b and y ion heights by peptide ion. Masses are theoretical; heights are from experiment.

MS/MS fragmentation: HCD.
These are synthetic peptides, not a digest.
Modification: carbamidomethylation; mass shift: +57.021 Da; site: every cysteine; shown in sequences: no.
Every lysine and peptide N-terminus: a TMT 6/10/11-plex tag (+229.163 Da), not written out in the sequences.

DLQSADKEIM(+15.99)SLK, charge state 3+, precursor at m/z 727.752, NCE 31
345.197 444 b1
376.276 333 y1
458.281 222 b2
489.360 222 y2
576.392 222 y3
586.340 222 b3
608.851 222 b7 2+
661.910 666 y7 2+
673.372 777 b4
723.427 333 y4
729.914 444 b9 2+
798.458 111 y10 2+
859.436 999 b6

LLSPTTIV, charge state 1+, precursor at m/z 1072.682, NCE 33
231.170 70 y2
332.218 10 y3
343.254 679 b1
456.338 729 b2
530.318 90 y5
543.370 999 b3
617.350 20 y6
640.423 10 b4
741.471 100 b5
842.518 170 b6
955.603 40 b7

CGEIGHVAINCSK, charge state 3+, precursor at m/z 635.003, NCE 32
369.194 10 y4 2+
376.276 70 y1
442.218 999 b6 2+
463.308 140 y2
491.753 450 b7 2+
527.271 639 b8 2+
576.265 90 b3
579.319 30 y8 2+
583.813 100 b9 2+
623.338 220 y3
640.835 70 b10 2+
689.349 70 b4
720.850 20 b11 2+
737.381 569 y4
746.370 500 b5
850.465 350 y5
883.429 140 b6
921.503 529 y6
982.498 30 b7
1020.571 130 y7
1053.535 30 b8

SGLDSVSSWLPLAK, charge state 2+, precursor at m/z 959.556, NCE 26
317.202 60 b1
374.224 20 b2
376.276 280 y1
447.313 170 y2
487.308 100 b3
560.397 20 y3
602.335 599 b4
657.450 999 y4
689.367 80 b5
770.534 210 y5
788.435 230 b6
875.467 110 b7
956.613 100 y6
962.499 100 b8
1043.645 100 y7
1130.677 190 y8
1148.578 170 b9
1261.663 500 b10
1316.778 300 y10
1471.799 60 b12
1542.837 70 b13
1601.910 20 y13

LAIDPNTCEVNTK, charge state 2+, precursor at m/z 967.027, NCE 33
343.254 370 b1
376.276 170 y1
414.291 460 b2
477.323 120 y2
527.375 230 b3
591.366 160 y3
642.402 999 b4
646.329 20 y9 2+
690.435 70 y4
819.477 30 y5
853.498 20 b6
954.546 10 b7
979.508 30 y6
1080.556 20 y7
1243.619 10 b9
1291.651 200 y9
1406.678 30 y10

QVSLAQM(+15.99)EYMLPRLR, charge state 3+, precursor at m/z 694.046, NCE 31
175.119 999 y1
271.182 333 y4 2+
288.203 166 y2
358.229 500 b1
457.297 333 b2
474.776 666 y7 2+
541.357 500 y4
544.329 500 b3
657.413 833 b4
728.450 666 b5
785.481 166 y6
856.509 333 b6

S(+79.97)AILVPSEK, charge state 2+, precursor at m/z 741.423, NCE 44
345.205 20 y4 2+
376.276 470 y1
397.169 260 b1
468.206 50 b2
505.318 150 y2
581.290 180 b3
592.350 150 y3
689.403 999 y4
694.374 80 b4
788.472 120 y5
793.442 10 b5
901.556 40 y6
1014.640 10 y7

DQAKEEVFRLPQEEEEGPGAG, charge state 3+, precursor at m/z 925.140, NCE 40
147.076 190 y2
204.098 190 y3
301.151 979 y4
345.197 999 b1
358.172 230 y5
451.279 100 b4 2+
473.256 270 b2
515.800 120 b5 2+
544.293 150 b3
580.322 330 b6 2+
629.856 190 b7 2+
703.390 130 b8 2+
781.441 80 b9 2+
837.983 20 b10 2+
886.509 20 b11 2+
901.551 40 b4
950.538 20 b12 2+
1015.060 50 b13 2+
1030.593 50 b5
1079.581 60 b14 2+
1144.102 40 b15 2+
1159.636 80 b6
1208.623 40 b16 2+
1237.134 40 b17 2+
1258.704 40 b7
1405.773 20 b8

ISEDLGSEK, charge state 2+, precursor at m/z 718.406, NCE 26
343.254 500 b1
376.276 340 y1
430.286 110 b2
505.318 50 y2
559.329 210 b3
592.350 50 y3
649.372 310 y4
674.356 999 b4
762.456 929 y5
787.440 230 b5
877.483 240 y6
1006.525 60 y7
1060.536 240 b8
1093.557 480 y8

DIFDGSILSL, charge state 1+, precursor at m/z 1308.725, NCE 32
345.197 310 b1
458.281 320 b2
605.350 370 b3
720.377 999 b4
777.398 100 b5
864.430 270 b6
977.514 190 b7
1090.598 160 b8
1177.630 70 b9